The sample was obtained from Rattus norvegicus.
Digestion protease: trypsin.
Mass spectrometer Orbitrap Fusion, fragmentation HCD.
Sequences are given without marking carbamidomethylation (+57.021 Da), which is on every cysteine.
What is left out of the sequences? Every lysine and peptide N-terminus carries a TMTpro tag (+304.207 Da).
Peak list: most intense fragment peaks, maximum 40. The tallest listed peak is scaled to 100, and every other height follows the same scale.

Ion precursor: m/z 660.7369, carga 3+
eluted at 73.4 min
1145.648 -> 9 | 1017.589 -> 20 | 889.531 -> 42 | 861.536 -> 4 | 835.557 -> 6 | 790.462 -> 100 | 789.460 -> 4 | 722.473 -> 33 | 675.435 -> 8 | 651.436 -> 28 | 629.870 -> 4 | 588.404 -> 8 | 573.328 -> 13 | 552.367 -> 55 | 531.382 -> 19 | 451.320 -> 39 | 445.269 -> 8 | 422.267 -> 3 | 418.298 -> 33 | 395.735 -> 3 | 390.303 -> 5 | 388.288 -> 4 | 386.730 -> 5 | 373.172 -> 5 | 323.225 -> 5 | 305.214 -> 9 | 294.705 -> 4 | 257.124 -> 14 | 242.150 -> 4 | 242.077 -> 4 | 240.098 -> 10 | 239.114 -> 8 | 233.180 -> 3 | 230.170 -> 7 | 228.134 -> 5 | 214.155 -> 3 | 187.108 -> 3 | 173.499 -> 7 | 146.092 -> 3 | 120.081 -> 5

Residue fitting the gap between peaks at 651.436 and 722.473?
For a gap of 71.037, the match is alanine (A), with residue mass 71.037.

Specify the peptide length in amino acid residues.
The peptide has 13 residues.

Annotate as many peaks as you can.
451.320 = y1, 552.367 = y2, 651.436 = y3, 722.473 = y4, 835.557 = y5, 418.298 = b1, 531.382 = b2, 588.404 = b3, 675.435 = b4, 790.462 = b5, 889.531 = b6, 1017.589 = b7, 1145.648 = b8, 390.303 = a1, 861.536 = a6, 214.155 = int. QI-CO, 228.134 = int. VQ, 242.150 = int. QI, 257.124 = int. QQ, 373.172 = int. LGSD, 305.214 = whole tag

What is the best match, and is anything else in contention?
ILGSDVQQIAVTK
Conf.: 0.99

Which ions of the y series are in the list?
y1, y2, y3, y4 and y5.